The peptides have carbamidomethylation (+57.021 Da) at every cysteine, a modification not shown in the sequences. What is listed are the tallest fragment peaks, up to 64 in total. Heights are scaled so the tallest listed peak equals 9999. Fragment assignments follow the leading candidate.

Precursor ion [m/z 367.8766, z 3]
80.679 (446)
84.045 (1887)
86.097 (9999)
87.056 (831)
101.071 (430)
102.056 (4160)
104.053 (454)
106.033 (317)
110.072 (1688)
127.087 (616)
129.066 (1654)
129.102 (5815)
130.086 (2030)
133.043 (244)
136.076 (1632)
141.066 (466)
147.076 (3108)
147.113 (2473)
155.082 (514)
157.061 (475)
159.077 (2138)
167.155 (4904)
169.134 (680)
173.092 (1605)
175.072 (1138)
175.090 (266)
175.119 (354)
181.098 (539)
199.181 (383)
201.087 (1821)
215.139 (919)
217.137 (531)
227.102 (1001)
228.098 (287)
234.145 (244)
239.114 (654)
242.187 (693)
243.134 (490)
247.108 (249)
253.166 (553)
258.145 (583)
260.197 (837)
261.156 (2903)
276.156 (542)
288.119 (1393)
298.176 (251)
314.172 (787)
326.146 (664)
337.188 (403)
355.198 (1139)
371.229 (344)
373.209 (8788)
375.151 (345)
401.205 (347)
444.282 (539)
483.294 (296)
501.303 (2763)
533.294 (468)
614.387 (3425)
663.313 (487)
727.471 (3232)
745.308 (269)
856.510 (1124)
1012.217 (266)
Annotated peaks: y1 = 147.113, y2 = 276.156, y3 = 373.209, y4 = 501.303, y5 = 614.387, y6 = 727.471, y7 = 856.510, b2 = 175.072, b4 = 375.151, y1-H2O = 129.102, y1-NH3 = 130.086, y2-H2O = 258.145, y3-H2O = 355.198, y4-H2O = 483.294, b2-H2O = 157.061, b3-H2O = 228.098, a2 = 147.076, int. SA-H2O = 141.066, int. SA = 159.077, int. AE-CO = 173.092, int. AE = 201.087, int. EI-CO = 215.139, int. PE = 227.102, int. IK = 242.187, int. EI = 243.134, int. SAE = 288.119, int. AEI = 314.172, int. SAEI = 401.205, imm. E-H2O = 84.045, imm. L/I = 86.097, imm. E = 102.056
Likeliest peptide: SSAEIIKPEK [secure, 99%]
PTMs: none
Calculated mass: 1100.6077 Da
Error: +0.2 ppm
Bond coverage: 8 of 9
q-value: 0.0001
Neutral mass: 1100.608 Da
Order taken from the database: none

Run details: In terms of species, the sample is from Schistosoma mansoni. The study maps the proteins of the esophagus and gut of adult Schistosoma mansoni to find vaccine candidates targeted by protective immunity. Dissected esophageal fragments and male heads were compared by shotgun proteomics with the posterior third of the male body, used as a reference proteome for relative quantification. Enzyme used for proteolysis: trypsin.